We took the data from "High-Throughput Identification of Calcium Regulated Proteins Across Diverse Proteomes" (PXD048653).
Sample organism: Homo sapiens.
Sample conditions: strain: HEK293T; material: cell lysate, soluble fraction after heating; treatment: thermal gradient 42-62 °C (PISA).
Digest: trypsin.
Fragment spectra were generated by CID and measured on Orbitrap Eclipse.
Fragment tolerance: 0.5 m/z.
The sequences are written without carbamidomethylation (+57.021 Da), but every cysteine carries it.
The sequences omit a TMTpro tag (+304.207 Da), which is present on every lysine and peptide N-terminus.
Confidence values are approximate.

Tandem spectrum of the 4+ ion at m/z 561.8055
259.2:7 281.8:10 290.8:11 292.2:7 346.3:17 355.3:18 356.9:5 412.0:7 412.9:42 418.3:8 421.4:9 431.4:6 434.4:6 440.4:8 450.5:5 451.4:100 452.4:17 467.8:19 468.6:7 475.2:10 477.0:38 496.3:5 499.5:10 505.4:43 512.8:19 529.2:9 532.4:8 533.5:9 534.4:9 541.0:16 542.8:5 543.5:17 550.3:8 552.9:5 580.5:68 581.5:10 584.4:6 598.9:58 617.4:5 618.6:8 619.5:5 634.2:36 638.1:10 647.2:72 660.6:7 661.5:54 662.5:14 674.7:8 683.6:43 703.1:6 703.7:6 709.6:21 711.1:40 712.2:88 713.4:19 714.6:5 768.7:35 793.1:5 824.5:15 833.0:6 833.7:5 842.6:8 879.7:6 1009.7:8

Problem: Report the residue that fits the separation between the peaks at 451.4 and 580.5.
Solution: The residue mass of glutamate (E) is 129.0, which matches the gap of 129.1.

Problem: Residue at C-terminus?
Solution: Lysine [K].

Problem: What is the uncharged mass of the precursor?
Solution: M = (m/z − 1.00728) × 4 = 2243.193 Da.

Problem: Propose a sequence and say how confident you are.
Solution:
1. IDQYQGADAVGLEEK (confidence 99%)

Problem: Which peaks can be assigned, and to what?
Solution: y1+ (451.4); y2+ (580.5); y2++ (290.8); y3+ (709.6); y3++ (355.3); y4++ (412.0); y5+ (879.7); y5++ (440.4); y9++ (618.6); y10++ (647.2); y11++ (711.1); b1+ (418.3); b2+ (533.5); b3+ (661.5); b4+ (824.5); b4++ (412.9); b5++ (477.0); b6+ (1009.7); b7++ (541.0); b9++ (634.2); b10++ (683.6); b11++ (712.2); b12++ (768.7); b13++ (833.0); y1-NH3+ (434.4); y10-H2O++ (638.1); a2+ (505.4); y1+ isotope (452.4); y2+ isotope (581.5); b3+ isotope (662.5)

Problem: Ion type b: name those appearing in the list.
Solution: b1, b2, b3, b4, b5, b6, b7, b9, b10, b11, b12 and b13.

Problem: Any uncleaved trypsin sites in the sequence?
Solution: The peptide contains none.

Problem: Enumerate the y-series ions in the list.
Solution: y1, y2, y3, y4, y5, y9, y10 and y11.

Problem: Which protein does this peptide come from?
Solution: Thioredoxin-like protein 1 (TXNL1, O43396), residues 88 to 102.